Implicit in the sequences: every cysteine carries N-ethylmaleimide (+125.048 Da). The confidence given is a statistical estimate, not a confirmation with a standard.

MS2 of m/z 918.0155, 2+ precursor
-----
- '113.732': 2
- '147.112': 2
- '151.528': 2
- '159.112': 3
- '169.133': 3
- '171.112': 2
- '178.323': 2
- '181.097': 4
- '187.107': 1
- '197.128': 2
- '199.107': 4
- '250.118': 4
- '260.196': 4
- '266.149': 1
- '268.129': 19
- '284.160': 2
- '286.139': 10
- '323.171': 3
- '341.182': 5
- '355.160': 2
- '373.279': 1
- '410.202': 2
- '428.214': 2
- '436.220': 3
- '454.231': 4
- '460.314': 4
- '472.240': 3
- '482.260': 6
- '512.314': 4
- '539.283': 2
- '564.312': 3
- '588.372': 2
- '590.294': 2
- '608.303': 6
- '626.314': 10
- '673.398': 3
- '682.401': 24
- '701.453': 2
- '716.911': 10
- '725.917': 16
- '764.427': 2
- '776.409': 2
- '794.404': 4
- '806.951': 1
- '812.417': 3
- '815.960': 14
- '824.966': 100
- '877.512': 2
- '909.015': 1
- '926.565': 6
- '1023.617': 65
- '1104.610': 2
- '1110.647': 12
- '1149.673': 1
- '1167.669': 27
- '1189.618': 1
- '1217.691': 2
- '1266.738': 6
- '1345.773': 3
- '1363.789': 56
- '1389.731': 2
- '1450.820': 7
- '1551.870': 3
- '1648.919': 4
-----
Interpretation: SVPTSPVGSPPQLQSILK
Probability correct: 0.99
Formula: C82H139N21O26
Matched intensity: 91%
Fragment matches: 147.112 (y1), 159.112 (a2), 169.133 (int VP-CO), 171.112 (int PT-CO), 181.097 (int PT-H2O), 187.107 (b2), 197.128 (int VP), 199.107 (int PT), 260.196 (y2), 266.149 (b3-H2O), 268.129 (int PTS-H2O), 284.160 (b3), 286.139 (int PTS), 323.171 (int PPQ), 341.182 (int SPVG), 373.279 (y3), 410.202 (int SPPQ), 454.231 (b5-H2O), 460.314 (y4), 472.240 (b5), 482.260 (int PTSPV), 512.314 (y9++), 539.283 (int PTSPVG), 564.312 (int PPQLQ), 588.372 (y5), 673.398 (y13-H2O++), 682.401 (y13++), 701.453 (y6), 716.911 (y14-H2O++), 725.917 (y14++), 794.404 (b9-H2O), 812.417 (b9), 815.960 (y16-H2O++), 824.966 (y16++), 909.015 (p-H2O++), 926.565 (y8), 1023.617 (y9), 1110.647 (y10), 1149.673 (y11-H2O), 1167.669 (y11), 1266.738 (y12), 1345.773 (y13-H2O), 1363.789 (y13), 1450.820 (y14), 1551.870 (y15), 1648.919 (y16)

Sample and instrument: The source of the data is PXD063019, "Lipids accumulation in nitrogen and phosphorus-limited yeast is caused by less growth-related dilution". Species listed for the study: Yarrowia lipolytica and Rhodotorula toruloides. Protease used: trypsin. Fragmentation used: HCD.